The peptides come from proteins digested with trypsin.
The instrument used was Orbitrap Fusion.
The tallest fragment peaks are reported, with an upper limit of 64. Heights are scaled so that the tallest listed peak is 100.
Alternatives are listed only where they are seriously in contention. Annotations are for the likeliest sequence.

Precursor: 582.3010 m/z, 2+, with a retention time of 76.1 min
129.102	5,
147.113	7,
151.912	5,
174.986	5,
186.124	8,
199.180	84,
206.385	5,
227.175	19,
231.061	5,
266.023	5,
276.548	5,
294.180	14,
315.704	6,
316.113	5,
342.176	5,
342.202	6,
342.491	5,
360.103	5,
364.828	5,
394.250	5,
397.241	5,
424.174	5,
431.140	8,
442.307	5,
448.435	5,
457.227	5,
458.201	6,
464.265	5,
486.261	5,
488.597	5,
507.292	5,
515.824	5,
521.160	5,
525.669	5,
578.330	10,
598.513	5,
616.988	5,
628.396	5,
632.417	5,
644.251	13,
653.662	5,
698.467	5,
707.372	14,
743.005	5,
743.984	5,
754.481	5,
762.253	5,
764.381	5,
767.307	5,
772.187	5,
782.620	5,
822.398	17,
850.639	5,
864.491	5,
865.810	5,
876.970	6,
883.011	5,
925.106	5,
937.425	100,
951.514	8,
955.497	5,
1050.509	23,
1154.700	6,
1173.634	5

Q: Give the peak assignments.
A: {"y1 +K": 147.113, "y2 +F": 294.180, "y4 +NV": 507.292, "y5 +A": 578.330, "y6 +E": 707.372, "y7 +D": 822.398, "y8 +D": 937.425, "y9 +L": 1050.509, "b2 +LL": 227.175, "b3 +D": 342.202, "b4 +D": 457.227, "y1-H2O": 129.102, "a2": 199.180, "internal DD": 231.061, "internal DEA": 316.113, "internal DDE": 360.103, "internal DDEA": 431.140}

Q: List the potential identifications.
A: LLDDEANVFK (prob. 99%)

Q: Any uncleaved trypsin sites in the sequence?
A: No site was missed.